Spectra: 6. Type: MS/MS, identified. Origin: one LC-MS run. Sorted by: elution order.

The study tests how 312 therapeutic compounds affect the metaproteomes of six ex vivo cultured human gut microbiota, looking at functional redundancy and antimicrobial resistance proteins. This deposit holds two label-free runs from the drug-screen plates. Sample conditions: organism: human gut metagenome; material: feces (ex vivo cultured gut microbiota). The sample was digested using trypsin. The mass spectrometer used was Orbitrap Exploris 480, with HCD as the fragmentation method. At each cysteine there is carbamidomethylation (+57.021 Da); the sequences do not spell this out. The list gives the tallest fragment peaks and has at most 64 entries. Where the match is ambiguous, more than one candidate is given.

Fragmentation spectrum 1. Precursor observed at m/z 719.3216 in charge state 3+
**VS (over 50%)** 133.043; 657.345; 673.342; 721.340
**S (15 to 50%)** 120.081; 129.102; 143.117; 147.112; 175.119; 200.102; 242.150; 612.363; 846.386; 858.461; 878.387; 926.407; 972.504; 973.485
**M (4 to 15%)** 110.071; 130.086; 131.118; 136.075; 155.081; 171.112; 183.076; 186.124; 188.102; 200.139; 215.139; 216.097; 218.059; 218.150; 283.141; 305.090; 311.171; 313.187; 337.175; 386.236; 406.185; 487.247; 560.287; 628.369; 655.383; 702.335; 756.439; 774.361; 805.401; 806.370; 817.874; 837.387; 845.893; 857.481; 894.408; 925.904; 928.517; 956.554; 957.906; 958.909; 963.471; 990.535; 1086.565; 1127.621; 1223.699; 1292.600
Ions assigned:
175.119,y1 +R
406.185,y3 +AC
673.342,y6 +PGL
337.175,y6^2
858.461,y8 +GK
972.504,y9 +N
957.906,y17^2
242.150,b3 +AGI
925.904,y17-CH4SO^2
305.090,internal CGS
133.043,immonium C(cam)
926.407,y17-CH4SO^2 M+1
Matches:
1. AGICGSCAM(+15.99)M(+15.99)INGKPGLACR	90%
Modified residues: oxidation on M9 and oxidation on M10
Observed mass: 2154.943 Da
Residues whose order the peaks leave open: A1-I3, C4-I11, G13-K14, P15-L17, A18-C19

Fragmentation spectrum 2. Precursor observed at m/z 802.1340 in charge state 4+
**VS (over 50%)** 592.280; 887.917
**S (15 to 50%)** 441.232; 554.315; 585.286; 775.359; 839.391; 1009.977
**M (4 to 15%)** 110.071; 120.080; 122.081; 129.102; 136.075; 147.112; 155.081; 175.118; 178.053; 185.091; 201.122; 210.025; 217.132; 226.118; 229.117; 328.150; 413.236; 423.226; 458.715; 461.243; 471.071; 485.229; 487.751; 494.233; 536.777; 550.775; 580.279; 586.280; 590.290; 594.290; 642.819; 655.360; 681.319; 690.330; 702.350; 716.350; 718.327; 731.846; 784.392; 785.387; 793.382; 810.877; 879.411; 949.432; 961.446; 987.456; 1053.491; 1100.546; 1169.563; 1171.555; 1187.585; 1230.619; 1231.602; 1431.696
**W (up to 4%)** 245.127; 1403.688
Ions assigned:
175.118,y1 +R
461.243,y5
590.290,y6 +E
487.751,y9^2 +IRD
681.319,y14^2
731.846,y15^2 +T
775.359,y16^2 +S
810.877,y17^2 +A
839.391,y18^2 +G
887.917,y19^2 +P
592.280,y19^3
961.446,y20^2 +F
1009.977,y21^2 +P
1053.491,y22^2 +S
229.117,b2 +VE
718.327,b6
458.715,b8^2 +PT
987.456,b9 +A
494.233,b9^2
1100.546,b10 +I
550.775,b10^2
1187.585,b11 +S
594.290,b11^2
642.819,b12^2 +P
1431.696,b13 +F
716.350,b13^2
793.382,b15^2 +PG
879.411,y19-NH3^2
485.229,b9-H2O^2
1169.563,b11-H2O
585.286,b11-H2O^2
784.392,b15-H2O^2
201.122,a2
690.330,a6
155.081,internal PG
185.091,internal SP
217.132,internal PF-CO
226.118,internal PGA
245.127,internal PF
110.071,immonium H
120.080,immonium F
Matches:
1. VETHNHPTAISPFPGASTGSGGEIRDEGATGR	99%
Modified residues: none
Observed mass: 3204.507 Da
Residues whose order the peaks leave open: V1-E2, T3-H6, P7-T8, G19-E23, I24-D26, G28-G31

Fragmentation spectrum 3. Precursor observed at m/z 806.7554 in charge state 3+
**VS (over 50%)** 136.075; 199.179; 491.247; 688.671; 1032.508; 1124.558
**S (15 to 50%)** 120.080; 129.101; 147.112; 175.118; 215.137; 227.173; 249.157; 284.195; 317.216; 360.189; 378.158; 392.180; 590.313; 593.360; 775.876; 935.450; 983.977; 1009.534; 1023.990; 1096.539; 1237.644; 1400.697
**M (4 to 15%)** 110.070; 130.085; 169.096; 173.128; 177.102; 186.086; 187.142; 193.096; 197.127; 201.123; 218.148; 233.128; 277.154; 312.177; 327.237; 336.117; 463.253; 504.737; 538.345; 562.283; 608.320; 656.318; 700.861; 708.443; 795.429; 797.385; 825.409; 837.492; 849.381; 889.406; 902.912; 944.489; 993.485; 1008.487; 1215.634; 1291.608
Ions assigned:
175.118,y1 +R
1215.634,y11
608.320,y11^2
775.876,y14^2 +GYD
825.409,y15^2 +V
935.450,y17^2 +GY
983.977,y18^2 +P
1032.508,y19^2 +P
1096.539,y21^2 +GA
227.173,b2 +LI
284.195,b3 +G
1023.990,y19-NH3^2
199.179,a2
336.117,internal GYD
136.075,immonium Y
Matches:
1. LIGAPPGYVGYDEGGQLTEAVRR	90%
Modified residues: none
Observed mass: 2417.244 Da
Residues whose order the peaks leave open: G7-Y8, G10-D12, E13-R22

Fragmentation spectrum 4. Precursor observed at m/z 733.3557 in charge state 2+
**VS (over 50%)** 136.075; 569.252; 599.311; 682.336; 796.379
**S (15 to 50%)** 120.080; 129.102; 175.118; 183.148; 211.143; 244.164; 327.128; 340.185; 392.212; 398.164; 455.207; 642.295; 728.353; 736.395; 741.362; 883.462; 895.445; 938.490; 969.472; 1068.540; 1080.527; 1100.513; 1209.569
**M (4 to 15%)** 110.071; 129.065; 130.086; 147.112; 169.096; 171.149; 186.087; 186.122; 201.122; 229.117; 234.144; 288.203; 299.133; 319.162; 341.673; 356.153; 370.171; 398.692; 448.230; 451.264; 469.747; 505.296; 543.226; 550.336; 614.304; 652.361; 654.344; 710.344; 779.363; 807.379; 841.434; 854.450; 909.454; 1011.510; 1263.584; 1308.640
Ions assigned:
175.118,y1 +R
288.203,y2 +L
451.264,y3 +Y
550.336,y4 +V
736.395,y6 +GE
883.462,y7 +F
1068.540,y9 +GQ
327.128,b4
398.164,b5 +A
299.133,a4
370.171,a5
186.087,internal GGA
120.080,immonium F
136.075,immonium Y
Matches:
1. (-17.03)-QTGGAGQFGEVYLR	99%
Modified residues: cyclisation to pyroglutamate on the N-terminus
Observed mass: 1464.697 Da
Residues whose order the peaks leave open: Q1-G4, G6-Q7, G9-E10

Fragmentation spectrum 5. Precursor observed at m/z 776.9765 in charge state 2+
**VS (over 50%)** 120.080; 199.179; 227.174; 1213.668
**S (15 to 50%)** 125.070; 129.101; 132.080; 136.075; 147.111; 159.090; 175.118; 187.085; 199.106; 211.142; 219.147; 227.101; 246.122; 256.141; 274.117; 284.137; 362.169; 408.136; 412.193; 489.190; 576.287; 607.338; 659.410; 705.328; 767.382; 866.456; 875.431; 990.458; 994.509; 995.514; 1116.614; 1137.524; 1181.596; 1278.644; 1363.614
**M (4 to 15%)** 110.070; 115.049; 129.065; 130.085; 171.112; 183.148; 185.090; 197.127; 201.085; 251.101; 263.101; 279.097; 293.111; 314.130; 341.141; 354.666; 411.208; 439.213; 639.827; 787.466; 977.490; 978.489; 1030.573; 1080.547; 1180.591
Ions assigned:
147.111,y1 +K
659.410,y7
787.466,y8 +Q
1116.614,y11 +SEI
1213.668,y12 +P
607.338,y12^2
227.174,b2 +II
129.101,y1-H2O
130.085,y1-NH3
199.179,a2
314.130,internal PSE
Matches:
1. IIIPSEIQGIAGLTK	90%
Modified residues: none
Observed mass: 1551.938 Da
Residues whose order the peaks leave open: S5-I7, G9-T14
Apparently also in the isolation window: FVDYELAEPEFDVAECQLR, charge 3, m/z 777.36; its peaks: y1 175.118, b3 362.169, y4 576.287, y5 705.328, y7 875.431, y8 990.458, y9 1137.524, y11 1363.614

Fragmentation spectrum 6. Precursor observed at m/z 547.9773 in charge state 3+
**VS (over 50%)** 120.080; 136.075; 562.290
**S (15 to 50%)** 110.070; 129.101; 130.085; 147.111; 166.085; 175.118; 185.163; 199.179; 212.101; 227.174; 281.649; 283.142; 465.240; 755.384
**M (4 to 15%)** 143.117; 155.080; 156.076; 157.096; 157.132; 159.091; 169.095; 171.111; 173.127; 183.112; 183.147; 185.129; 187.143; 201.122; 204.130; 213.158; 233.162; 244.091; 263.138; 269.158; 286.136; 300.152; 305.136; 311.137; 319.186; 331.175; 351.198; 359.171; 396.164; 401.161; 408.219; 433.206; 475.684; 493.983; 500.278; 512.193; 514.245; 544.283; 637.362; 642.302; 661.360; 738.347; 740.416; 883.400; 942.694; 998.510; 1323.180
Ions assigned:
147.111,y1 +K
204.130,y2 +G
351.198,y3 +F
408.219,y4 +G
465.240,y5 +G
562.290,y6 +P
281.649,y6^2
661.360,y7 +V
227.174,b2 +IL
755.384,b7
129.101,y1-H2O
130.085,y1-NH3
199.179,a2
212.101,internal PGG
286.136,internal VDA
300.152,internal DAI
401.161,internal DVDA
120.080,immonium F
Matches:
1. ILQDVDAILVPGGFGK	99%
Modified residues: none
Observed mass: 1640.910 Da
Residues whose order the peaks leave open: Q3-A7